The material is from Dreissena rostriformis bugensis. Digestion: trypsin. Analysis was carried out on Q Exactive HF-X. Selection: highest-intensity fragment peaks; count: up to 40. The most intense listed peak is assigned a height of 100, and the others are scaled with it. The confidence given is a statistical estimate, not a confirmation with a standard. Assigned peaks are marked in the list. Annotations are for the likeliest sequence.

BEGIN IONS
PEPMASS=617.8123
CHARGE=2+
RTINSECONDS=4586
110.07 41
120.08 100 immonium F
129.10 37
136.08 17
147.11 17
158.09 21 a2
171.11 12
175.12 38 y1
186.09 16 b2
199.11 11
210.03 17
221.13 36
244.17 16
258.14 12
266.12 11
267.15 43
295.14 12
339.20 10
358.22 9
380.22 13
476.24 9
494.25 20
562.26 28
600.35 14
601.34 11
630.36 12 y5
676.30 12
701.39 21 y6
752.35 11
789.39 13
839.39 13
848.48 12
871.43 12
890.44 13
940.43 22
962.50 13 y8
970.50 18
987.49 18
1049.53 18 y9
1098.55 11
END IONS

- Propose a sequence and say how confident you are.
  NASNFANELVR
Estimated confidence: 99%